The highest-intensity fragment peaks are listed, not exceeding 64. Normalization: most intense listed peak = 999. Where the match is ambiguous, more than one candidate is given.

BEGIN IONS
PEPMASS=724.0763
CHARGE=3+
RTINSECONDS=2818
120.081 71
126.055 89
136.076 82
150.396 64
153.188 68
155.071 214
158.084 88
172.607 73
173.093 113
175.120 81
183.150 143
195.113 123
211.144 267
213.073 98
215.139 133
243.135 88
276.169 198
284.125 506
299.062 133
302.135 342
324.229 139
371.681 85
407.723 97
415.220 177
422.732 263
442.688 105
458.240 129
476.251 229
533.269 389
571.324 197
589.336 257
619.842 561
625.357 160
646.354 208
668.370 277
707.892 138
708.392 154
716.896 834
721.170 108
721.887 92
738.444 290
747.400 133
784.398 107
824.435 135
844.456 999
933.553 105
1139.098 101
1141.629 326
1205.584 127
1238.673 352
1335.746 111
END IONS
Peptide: ATELPLLPPPPSLPTIGAETR - 0.99
Mods: none
Chemical formula: C99H164N24O30
Calculated monoisotopic mass: 2169.2045 Da
Precursor mass error: +1.2 ppm
Share of listed intensity explained: 77%
Backbone bonds with an ion: 15 of 20
From protein: Histone-lysine N-methyltransferase SETD5 (SETD5, Q9C0A6)
Residues: 420-440
Measured neutral mass: 2169.207 Da
Specificity: one end was not made by the enzyme
Order not fixed by the main ion series: A1-T2, P5-L6, P11-L13, A18-E19
Annotation: 844.456 = y8; 716.896 = y14++; 619.842 = y12++; 284.125 = b3-H2O; 533.269 = y5; 1238.673 = y12; 302.135 = b3; 1141.629 = y11; 738.444 = b7; 668.370 = y13++; 211.144 = int(LP); 422.732 = y8++; 589.336 = int(PPPPSL); 476.251 = y4; 646.354 = y6; 276.169 = y2; 415.220 = b4; 625.357 = b6; 708.392 = y14-H2O++ 13C; 183.150 = int(LP-CO); 324.229 = int(LPL); 707.892 = y14-H2O++; 215.139 = int(TI); 747.400 = y7; 458.240 = y4-H2O; 195.113 = int(PP); 173.093 = b2; 243.135 = int(EL); 175.120 = y1

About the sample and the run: Organism: Homo sapiens. Anti-FLAG immunoprecipitation of SETD5, SDS-PAGE band excision, in-gel tryptic digestion; nanoLC C18 on an Orbitrap Fusion Lumos with HCD and oxonium-ion-triggered EThcD, data-dependent acquisition. Recorded for this sample: strain: HEK293T; material: cells, anti-FLAG immunoprecipitate (SETD5 gel band); genotype: Flag-SETD5 and OGT overexpression; treatment: Thiamet-G (OGA inhibitor); extract: anti-FLAG immunoprecipitation, in-gel tryptic digest. The proteins underwent trypsin digestion. The mass spectrometer used was Orbitrap Fusion Lumos, with HCD as the fragmentation method.